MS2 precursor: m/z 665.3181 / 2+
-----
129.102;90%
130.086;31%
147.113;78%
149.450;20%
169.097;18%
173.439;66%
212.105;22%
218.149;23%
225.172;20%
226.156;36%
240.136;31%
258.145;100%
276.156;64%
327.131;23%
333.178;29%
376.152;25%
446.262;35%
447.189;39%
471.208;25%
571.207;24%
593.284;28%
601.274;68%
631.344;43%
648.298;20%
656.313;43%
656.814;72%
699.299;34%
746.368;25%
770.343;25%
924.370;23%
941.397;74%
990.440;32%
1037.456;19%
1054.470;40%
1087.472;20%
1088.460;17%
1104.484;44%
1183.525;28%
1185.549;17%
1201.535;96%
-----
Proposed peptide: KPNDEDANGIEK
Conf.: 99%
Modifications: none; Matched intensity: 76%; Bond coverage: 10 of 11; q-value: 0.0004; Taxon: Fusobacterium nucleatum; Neutral mass: 1328.622 Da; Stretches of unproven order: D4-E5
Fragment matches:
y1-H2O: 129.102
y1-NH3: 130.086
y1: 147.113
int(PN): 212.105
b2: 226.156
y2-H2O: 258.145
y2: 276.156
int(PND): 327.131
y4: 446.262
b9^2+: 471.208
y11^2+: 601.274
y6: 631.344
p-H2O^2+: 656.313
p-NH3^2+: 656.814
b6: 699.299
y7: 746.368
b7: 770.343
b9-NH3: 924.370
b9: 941.397
y9: 990.440
b10-NH3: 1037.456
b10: 1054.470
y10-NH3: 1087.472
y10: 1104.484
b11: 1183.525
y11: 1201.535

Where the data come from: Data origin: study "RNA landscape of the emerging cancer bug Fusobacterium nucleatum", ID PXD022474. organism=Fusobacterium nucleatum subsp. nucleatum ATCC 23726. Sample details: strain: ATCC 23726. enzyme=trypsin. Fragmentation: HCD; instrument: Orbitrap Fusion.